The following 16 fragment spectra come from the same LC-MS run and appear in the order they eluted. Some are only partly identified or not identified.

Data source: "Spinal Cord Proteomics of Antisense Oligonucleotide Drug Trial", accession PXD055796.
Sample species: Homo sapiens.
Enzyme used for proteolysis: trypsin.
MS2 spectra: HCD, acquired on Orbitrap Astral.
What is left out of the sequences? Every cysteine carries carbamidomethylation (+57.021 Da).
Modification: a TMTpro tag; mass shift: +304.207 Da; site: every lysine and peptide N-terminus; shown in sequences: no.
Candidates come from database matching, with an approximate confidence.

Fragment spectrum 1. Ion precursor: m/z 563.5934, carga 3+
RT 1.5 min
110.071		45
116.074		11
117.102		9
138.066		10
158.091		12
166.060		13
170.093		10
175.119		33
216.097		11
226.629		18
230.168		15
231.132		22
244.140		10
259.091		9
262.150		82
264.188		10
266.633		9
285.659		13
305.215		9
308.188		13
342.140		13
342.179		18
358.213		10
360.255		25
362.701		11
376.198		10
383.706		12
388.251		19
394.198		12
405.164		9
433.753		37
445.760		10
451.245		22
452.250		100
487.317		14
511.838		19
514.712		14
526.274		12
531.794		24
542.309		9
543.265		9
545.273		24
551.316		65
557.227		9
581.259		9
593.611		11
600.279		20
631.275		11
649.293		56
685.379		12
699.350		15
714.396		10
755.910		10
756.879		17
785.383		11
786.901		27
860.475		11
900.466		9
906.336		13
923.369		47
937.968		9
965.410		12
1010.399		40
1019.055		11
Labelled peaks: b(1) 452.250, y(2) 262.150, b(2) 551.316, y(6) 649.293, y(9) 923.369, y(10) 1010.399, y(1) 175.119, b(2)-CH4SO 487.317, y(9)-NH3 906.336, y(1)-NH3 158.091, y(6)-H2O 631.275, y(2)-H2O 244.140, whole tag 305.215, y(7) 2+ 405.164
Matches:
1. M(+15.99)VQSGGCSANDSR	very strong

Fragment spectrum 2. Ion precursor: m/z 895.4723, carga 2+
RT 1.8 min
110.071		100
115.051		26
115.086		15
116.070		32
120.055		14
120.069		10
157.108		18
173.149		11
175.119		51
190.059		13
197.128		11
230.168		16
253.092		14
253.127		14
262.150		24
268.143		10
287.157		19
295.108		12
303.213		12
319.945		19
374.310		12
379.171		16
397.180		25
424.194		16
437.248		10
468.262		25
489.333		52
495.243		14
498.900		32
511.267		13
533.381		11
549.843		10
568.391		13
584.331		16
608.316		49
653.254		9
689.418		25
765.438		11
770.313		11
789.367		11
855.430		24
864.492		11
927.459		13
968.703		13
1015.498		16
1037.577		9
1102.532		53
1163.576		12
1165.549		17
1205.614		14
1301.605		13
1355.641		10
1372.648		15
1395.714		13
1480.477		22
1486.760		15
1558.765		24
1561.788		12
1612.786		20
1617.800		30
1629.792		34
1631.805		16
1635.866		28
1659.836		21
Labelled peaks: b(2) 489.333, y(1) 175.119, y(5)-NH3 608.316, b(4) 689.418, y(1)-H2O 157.108, y(13) 1372.648, y(4)-NH3 511.267, y(8) 927.459, y(12) 1301.605, y(13)-NH3 1355.641
Matches:
1. LAAESSSSQPPQQR	strong

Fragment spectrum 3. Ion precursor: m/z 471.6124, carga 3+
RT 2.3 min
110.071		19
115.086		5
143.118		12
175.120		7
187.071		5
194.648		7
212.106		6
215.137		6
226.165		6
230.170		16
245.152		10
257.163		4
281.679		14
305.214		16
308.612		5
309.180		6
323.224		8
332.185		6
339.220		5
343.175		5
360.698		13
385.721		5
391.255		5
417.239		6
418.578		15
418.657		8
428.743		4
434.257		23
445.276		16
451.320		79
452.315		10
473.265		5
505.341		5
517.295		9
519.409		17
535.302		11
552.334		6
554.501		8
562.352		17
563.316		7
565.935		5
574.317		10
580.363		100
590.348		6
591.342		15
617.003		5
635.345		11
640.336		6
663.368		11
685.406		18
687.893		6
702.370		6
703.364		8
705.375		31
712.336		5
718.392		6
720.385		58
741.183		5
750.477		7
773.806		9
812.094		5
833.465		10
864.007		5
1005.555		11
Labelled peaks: y(2) 580.363, y(1) 451.320, b(4) 720.385, b(1) 434.257, y(2)-H2O 562.352, whole tag 305.214, y(2)-H2O 2+ 281.679, b(2) 535.302, b(3) 663.368, b(5) 833.465, b(2)-H2O 517.295, b(4)-NH3 703.364, y(4) 750.477, y(1) 2+ 226.165, b(4)-H2O 702.370
Matches:
1. ETQGIEK	very strong

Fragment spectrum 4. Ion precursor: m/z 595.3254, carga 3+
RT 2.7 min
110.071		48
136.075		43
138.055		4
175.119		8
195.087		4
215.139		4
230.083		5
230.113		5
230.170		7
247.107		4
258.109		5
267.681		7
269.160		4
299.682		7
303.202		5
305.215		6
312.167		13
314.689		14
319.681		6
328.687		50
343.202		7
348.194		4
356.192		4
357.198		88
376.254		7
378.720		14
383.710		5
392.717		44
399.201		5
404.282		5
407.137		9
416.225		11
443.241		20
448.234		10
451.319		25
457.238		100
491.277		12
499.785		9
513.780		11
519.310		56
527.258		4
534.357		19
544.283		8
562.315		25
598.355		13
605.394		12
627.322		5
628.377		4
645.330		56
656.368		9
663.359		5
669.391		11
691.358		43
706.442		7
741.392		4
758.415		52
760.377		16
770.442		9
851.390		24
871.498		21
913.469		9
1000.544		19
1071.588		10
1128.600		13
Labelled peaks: b(6) 2+ 457.238, b(4) 2+ 357.198, b(2) 519.310, y(6) 645.330, y(7) 758.415, b(3) 2+ 328.687, immonium H 110.071, b(5) 2+ 392.717, y(8) 871.498, y(9) 1000.544, y(11) 1128.600, y(3)-NH3 312.167, b(7) 2+ 513.780, y(4) 416.225, y(10) 1071.588, b(6)-H2O 2+ 448.234, b(3) 656.368, b(6) 913.469, y(1) 175.119, y(5) 544.283, b(3)-H2O 2+ 319.681, whole tag 305.215, y(4)-NH3 399.201, GAE internal 258.109, y(6)-H2O 627.322, b(1) 404.282, TQ internal 230.113, b(5)-H2O 2+ 383.710, y(5)-NH3 527.258, b(4)-H2O 2+ 348.194, a(3) 628.377, y(7)-NH3 741.392, HG internal 195.087, IT internal 215.139
Matches:
1. VDHGAEIITQSPGR	very strong

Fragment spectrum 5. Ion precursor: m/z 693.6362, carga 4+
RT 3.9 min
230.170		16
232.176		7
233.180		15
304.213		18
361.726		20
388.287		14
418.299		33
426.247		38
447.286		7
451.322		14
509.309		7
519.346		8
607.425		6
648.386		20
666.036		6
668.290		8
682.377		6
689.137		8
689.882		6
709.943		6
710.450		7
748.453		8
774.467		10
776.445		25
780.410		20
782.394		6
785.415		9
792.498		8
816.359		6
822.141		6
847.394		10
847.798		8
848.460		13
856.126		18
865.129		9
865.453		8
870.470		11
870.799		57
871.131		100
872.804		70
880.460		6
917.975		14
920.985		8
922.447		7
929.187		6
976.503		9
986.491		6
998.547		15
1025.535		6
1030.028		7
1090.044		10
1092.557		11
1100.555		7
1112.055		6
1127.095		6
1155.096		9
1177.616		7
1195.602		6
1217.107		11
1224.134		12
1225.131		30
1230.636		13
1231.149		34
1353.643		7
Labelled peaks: y(4) 2+ 426.247, b(1) 418.299, b(4) 776.445, b(3) 648.386, y(3) 2+ 361.726, y(2) 2+ 304.213, y(11) 2+ 998.547, y(1) 451.322, b(8) 2+ 774.467, y(14) 3+ 785.415, prec-H2O 4+ 689.137, b(2) 519.346, a(4) 748.453, b(7) 2+ 13C 710.450, y(14) 2+ 1177.616, y(8) 1353.643, b(12) 2+ 1025.535, y(13) 2+ 1127.095, y(2) 607.425, b(7) 2+ 709.943, y(11) 3+ 666.036
Matches:
1. ITEQPLKEEEDEDRK	very strong

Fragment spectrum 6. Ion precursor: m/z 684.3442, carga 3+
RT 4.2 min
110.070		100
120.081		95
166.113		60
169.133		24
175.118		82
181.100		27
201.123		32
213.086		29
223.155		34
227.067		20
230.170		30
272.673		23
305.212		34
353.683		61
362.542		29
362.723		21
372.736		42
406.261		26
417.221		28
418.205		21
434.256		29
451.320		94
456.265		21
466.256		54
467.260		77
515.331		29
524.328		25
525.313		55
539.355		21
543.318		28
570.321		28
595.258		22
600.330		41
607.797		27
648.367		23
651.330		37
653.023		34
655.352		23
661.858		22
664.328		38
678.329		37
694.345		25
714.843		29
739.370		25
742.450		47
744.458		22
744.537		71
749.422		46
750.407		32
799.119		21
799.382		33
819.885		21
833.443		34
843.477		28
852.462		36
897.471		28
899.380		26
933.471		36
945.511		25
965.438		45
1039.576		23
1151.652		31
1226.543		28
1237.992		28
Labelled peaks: y(1) 175.118, y(5) 2+ 353.683, y(2) 2+ 166.113, b(3)-CH4SO 600.330, b(3) 664.328, whole tag 305.212, y(12) 2+ 694.345, y(6) 2+ 418.205
Matches:
1. M(+15.99)PDLPGAVDEPYDRR	strong

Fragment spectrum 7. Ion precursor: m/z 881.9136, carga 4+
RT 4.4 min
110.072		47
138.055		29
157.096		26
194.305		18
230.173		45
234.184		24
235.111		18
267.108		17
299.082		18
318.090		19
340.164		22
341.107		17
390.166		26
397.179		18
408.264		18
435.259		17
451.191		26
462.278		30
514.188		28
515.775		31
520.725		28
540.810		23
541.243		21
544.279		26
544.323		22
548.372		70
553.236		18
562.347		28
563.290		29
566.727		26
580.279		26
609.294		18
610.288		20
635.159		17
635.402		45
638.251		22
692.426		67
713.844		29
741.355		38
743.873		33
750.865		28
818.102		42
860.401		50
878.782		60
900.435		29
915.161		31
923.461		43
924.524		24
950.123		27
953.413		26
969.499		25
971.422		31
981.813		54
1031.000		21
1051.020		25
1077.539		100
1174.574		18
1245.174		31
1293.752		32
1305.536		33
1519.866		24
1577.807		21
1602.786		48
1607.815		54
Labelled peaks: y(2) 548.372, y(4) 692.426, y(3) 635.402, b(9) 1305.536, b(6) 971.422, b(6)-H2O 953.413, y(9) 2+ 544.323
Matches:
1. YGSDDECSSASASSAGAGSNSGAGPGGALGSPK	weak

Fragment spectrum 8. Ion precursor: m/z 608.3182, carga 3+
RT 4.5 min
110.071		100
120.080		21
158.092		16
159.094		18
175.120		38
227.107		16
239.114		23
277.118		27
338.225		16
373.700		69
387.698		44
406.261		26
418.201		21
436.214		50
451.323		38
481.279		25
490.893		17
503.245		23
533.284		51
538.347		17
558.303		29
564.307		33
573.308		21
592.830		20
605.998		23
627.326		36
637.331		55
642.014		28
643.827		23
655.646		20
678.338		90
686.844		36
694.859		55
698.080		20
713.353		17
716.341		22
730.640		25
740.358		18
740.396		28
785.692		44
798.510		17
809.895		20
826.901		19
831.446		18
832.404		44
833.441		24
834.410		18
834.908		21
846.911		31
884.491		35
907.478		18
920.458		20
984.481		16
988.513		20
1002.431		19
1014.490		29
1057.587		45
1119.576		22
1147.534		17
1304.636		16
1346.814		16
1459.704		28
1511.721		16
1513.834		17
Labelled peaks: y(5) 678.338, b(9) 2+ 694.859, y(1) 175.120, b(7)-H2O 2+ 564.307, b(1) 406.261, b(7) 2+ 573.308, y(8)-NH3 1002.431, immonium W 159.094, b(3) 2+ 338.225, y(1)-NH3 158.092
Matches:
1. TIREPEDWGPYR	strong

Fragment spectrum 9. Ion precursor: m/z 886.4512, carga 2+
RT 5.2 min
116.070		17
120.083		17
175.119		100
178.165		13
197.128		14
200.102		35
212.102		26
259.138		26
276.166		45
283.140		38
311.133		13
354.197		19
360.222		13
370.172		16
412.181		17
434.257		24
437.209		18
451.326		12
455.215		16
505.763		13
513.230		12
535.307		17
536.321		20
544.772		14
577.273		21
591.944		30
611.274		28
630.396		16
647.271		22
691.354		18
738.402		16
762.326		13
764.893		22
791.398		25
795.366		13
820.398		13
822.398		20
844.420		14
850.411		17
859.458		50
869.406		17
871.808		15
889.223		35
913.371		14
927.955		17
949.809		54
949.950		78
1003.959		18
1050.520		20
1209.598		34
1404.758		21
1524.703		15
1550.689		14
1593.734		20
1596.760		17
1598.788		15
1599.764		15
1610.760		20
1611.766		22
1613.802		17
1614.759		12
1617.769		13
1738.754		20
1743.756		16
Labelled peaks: y(1) 175.119, y(2) 276.166, y(10) 1209.598, y(2)-NH3 259.138, b(1) 434.257, y(4) 536.321, b(4) 822.398, b(3) 691.354, a(2) 535.307, immonium F 120.083
Matches:
1. EEQMSQAQLFTR	very strong

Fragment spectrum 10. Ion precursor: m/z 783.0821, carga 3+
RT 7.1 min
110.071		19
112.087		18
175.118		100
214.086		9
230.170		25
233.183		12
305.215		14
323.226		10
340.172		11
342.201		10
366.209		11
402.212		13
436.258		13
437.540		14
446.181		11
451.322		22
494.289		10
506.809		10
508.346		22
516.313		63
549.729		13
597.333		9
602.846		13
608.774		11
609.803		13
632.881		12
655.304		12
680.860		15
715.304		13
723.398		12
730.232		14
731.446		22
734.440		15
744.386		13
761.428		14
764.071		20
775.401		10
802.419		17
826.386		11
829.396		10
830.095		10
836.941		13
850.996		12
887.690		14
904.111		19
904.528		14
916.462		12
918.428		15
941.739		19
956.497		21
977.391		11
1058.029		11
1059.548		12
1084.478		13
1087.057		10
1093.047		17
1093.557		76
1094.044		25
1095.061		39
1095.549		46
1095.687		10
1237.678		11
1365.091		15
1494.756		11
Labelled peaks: y(1) 175.118, y(4) 516.313, y(14) 2+ 956.497, immonium R-NH3 112.087, b(9) 2+ 802.419, y(10) 2+ 761.428, whole tag 305.215, b(7) 1084.478, b(1) 436.258, b(11) 2+ 916.462, b(5) 826.386, b(14) 2+ 1087.057, IDL internal 342.201
Matches:
1. MSSSEEESKIDLLDR	strong

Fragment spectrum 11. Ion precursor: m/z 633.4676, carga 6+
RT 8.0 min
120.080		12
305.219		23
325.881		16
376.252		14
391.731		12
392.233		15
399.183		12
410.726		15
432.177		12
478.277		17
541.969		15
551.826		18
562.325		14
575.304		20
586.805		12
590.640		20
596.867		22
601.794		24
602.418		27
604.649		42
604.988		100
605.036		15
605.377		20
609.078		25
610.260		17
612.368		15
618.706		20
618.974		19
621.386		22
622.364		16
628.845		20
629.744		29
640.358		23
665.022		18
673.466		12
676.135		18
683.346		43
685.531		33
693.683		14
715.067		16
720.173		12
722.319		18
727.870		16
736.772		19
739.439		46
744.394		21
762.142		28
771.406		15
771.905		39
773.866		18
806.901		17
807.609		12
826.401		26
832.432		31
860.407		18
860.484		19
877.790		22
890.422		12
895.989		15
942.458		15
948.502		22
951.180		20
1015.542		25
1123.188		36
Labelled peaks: b(3) 602.418, b(7)-H2O 1015.542, y(10) 2+ 773.866, b(1) 376.252, b(4) 673.466, y(4) 2+ 391.731
Matches:
1. ALLACEADVNVQDDDGSTALMCACEHGHK	weak

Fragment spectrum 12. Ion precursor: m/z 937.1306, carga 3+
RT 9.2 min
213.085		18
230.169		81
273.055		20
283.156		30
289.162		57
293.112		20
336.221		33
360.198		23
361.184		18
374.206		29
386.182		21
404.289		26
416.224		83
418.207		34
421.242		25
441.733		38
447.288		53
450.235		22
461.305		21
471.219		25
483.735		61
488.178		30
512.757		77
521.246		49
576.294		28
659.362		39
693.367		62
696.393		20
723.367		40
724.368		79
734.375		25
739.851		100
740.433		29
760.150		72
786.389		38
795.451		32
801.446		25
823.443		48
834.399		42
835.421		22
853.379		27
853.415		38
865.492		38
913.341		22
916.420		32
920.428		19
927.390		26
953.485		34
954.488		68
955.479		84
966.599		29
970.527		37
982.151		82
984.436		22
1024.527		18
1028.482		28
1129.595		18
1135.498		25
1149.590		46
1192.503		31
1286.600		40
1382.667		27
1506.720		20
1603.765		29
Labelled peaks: y(15) 2+ 739.851, y(4) 416.224, y(11) 2+ 512.757, b(2) 447.288, b(4) 723.367, y(10) 953.485, b(8)-H2O 1129.595, y(11) 1024.527
Matches:
1. AAEM(+15.99)VPDLPSPPMEAPAPASNPSGR	strong

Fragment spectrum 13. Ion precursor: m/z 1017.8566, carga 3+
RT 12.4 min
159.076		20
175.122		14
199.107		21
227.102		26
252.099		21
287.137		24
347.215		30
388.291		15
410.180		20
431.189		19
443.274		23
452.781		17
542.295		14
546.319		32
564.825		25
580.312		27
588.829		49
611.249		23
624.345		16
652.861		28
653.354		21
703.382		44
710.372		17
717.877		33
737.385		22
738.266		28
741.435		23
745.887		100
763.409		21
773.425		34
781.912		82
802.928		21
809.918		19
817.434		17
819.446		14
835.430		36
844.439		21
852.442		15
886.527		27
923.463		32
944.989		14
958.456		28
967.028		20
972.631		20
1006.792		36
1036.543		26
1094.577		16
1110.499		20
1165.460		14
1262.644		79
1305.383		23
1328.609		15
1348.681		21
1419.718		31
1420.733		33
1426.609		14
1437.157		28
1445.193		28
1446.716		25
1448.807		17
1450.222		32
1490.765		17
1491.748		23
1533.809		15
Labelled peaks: b(12) 2+ 745.887, b(8) 2+ 588.829, y(7) 835.430, y(13) 13C 1420.733, y(13) 1419.718, y(20)-NH3 2+ 958.456, b(10) 2+ 652.861, b(8)-NH3 2+ 580.312, b(5)-NH3 886.527, b(5)-H2O 2+ 443.274, b(12)-NH3 2+ 737.385, y(12) 1348.681, y(16) 2+ 809.918, b(12) 1490.765, y(7)-H2O 817.434, y(13) 2+ 710.372, b(9) 2+ 624.345, b(15) 2+ 852.442, y(1) 175.122
Matches:
1. RLSLESEGAGEGAAASPELSALEEAFR	strong

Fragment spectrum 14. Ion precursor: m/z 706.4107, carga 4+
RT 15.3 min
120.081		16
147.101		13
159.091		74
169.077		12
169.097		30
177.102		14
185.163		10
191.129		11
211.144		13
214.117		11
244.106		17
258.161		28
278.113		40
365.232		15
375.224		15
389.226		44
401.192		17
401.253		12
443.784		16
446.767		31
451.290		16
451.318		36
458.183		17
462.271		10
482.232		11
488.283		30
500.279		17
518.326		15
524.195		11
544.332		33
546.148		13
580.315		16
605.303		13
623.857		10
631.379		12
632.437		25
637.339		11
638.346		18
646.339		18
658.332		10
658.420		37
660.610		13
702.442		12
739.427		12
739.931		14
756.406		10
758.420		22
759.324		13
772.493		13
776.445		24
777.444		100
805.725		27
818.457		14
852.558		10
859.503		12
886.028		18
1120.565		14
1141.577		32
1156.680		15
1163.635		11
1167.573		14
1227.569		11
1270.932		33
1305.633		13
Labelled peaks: b(6) 777.444, immonium W 159.091, YGG internal 278.113, y(1) 451.318, y(7) 2+ 544.332, immonium F 120.081, y(11) 2+ 13C 739.931, y(4) 772.493, y(11) 2+ 739.427, b(4)-H2O 631.379
Matches:
1. TAATAGIIGWVYGGIPAFIHAK	weak

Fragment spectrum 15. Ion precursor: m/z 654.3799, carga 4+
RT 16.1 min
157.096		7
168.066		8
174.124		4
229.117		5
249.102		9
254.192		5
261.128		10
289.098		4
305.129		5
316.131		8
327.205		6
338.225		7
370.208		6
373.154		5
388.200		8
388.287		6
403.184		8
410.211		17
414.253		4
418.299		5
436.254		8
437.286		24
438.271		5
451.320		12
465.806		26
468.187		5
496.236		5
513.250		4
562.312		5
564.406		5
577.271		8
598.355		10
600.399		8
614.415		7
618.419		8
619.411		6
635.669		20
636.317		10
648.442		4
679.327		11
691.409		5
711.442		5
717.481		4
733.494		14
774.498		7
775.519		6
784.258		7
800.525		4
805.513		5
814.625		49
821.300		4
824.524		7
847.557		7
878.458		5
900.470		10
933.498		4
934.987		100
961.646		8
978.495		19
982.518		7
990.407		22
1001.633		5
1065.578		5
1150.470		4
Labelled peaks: y(1) 451.320, y(2) 598.355, b(3)-H2O 600.399, b(3) 618.419, b(5) 774.498, y(4) 824.524, y(5)-CH4SO 847.557, b(8) 1001.633, y(3) 711.442, b(1) 418.299, b(4) 717.481
Matches:
1. ITVVGVGAVGMACAISILM(+15.99)K	strong

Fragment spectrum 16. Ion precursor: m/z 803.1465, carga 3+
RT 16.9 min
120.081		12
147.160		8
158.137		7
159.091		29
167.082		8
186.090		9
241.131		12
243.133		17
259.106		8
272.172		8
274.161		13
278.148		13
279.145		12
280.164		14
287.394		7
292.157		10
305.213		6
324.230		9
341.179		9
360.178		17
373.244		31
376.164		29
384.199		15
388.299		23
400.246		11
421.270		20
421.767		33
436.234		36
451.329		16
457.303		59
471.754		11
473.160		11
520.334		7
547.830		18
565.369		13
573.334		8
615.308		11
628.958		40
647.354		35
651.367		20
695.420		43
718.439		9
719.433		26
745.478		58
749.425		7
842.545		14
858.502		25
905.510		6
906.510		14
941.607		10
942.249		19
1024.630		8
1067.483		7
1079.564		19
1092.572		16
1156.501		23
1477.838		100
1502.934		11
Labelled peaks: b(4) 745.478, immonium W 159.091, y(4) 719.433, y(1) 451.329, b(5) 842.545, y(2) 565.369, immonium F 120.081, b(11) 1502.934, b(6) 941.607, b(7)-H2O 1024.630, y(5) 905.510
Matches:
1. LLVDPVTSIFLWPGNK	strong